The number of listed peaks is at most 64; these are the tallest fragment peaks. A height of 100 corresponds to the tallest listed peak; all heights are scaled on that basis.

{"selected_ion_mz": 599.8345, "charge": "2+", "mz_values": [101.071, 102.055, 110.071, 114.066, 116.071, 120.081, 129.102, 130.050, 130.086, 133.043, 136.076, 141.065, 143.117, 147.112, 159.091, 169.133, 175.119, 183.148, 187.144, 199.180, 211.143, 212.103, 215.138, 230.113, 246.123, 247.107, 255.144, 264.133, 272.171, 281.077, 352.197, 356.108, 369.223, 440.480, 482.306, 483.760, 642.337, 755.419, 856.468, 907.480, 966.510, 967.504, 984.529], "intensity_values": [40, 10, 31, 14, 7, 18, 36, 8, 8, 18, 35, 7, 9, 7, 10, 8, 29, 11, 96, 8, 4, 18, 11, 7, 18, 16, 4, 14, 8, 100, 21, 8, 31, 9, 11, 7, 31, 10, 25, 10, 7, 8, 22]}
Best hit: TIQTIC(cam)LPPR
Conf.: 99%
Modifications: carbamidomethylation on C6
Chemical formula: C52H91N15O15S
Monoisotopic mass: 1197.6540 Da
Precursor error: +0.4 ppm
Explained intensity: 47%
Bond coverage: 8 of 9
Source protein: Urokinase-type plasminogen activator (Plau, P29598)
Species: Rattus norvegicus
Neutral mass: 1197.654 Da
Order not shown by the fragments: T1-I2
Labelled peaks: 175.119: y1, 272.171: y2, 369.223: y3, 482.306: y4, 642.337: y5, 755.419: y6, 856.468: y7, 984.529: y8, 215.138: b2, 255.144: y2-NH3, 352.197: y3-NH3, 966.510: y8-H2O, 967.504: y8-NH3, 483.760: y8-H2O++, 187.144: a2, 101.071: imm Q, 133.043: imm C(cam)

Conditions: Species of origin: Rattus norvegicus. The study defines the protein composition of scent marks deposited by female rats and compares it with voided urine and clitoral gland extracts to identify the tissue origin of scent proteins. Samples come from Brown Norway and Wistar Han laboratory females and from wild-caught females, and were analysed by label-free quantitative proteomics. Sample conditions: method: nanoLC-MS/MS, data-dependent acquisition, label-free. Enzyme: trypsin.